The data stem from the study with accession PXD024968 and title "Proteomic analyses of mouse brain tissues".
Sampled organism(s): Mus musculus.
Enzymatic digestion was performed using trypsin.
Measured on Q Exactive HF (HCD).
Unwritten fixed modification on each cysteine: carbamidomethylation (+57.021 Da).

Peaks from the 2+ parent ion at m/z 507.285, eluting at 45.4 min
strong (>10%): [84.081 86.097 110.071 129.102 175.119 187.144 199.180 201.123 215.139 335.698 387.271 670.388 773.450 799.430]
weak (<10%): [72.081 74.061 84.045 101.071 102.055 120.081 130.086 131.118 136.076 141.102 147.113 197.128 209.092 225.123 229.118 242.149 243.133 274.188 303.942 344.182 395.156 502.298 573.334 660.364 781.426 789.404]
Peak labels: 175.119 y1 +R, 274.188 y2 +V, 387.271 y3 +I, 502.298 y4 +D, 573.334 y5 +A, 670.388 y6 +P, 335.698 y6(2+), 799.430 y7 +E, 215.139 b2 +TL, 344.182 b3 +E, 781.426 y7-18, 197.128 b2-18, 74.061 a1, 187.144 a2, 201.123 internal DI-28, 225.123 internal LE-18, 229.118 internal DI, 243.133 internal LE, 72.081 imm V, 84.045 imm E-18, 86.097 imm L/I, 102.055 imm E
Match: TLEPADIVR [0.99]
Formula: C44H76N12O15; Intensity explained: 76%; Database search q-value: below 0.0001; Source protein: Titin (Ttn, A2ASS6); Protein positions: 4724-4732; Organism: Mus musculus; Observed mass: 1012.555 Da